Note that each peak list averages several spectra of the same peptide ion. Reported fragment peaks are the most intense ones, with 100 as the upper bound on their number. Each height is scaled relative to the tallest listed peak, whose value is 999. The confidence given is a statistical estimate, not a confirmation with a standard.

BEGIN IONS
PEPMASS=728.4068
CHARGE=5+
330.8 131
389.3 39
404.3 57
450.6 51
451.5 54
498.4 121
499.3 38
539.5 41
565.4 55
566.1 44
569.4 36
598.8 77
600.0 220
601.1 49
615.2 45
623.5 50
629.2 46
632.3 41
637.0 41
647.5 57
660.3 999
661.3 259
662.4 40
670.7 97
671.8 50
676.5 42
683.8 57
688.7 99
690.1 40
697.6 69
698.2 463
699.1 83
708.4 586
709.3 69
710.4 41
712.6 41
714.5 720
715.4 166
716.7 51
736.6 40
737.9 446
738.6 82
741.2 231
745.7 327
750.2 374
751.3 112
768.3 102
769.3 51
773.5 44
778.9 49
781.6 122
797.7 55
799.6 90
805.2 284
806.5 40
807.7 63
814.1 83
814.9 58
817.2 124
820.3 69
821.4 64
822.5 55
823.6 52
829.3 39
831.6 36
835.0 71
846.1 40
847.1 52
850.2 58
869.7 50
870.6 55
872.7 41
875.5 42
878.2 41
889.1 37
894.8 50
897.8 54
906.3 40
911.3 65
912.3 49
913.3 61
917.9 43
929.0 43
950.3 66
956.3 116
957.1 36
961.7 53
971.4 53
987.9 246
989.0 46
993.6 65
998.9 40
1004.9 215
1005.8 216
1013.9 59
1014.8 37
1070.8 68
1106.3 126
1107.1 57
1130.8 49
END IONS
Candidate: (+304.21)-VFASGK(+304.21)PVPFTAESLAPEVQNSIPSSLTR (secure)
Matched intensity: 32%
Organism: Arabidopsis thaliana
Fragment matches: y3 = 389.3; y6 = 660.3; y6²⁺ = 330.8; y7 = 773.5; y13²⁺ = 714.5; y14²⁺ = 750.2; b1 = 404.3; b6²⁺ = 600.0; b8²⁺ = 698.2; b16²⁺ = 1106.3; y6 iso1 = 661.3

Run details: Sampled organism(s): Arabidopsis thaliana. Fragmented by CID. Fragment tolerance: 0.5 m/z.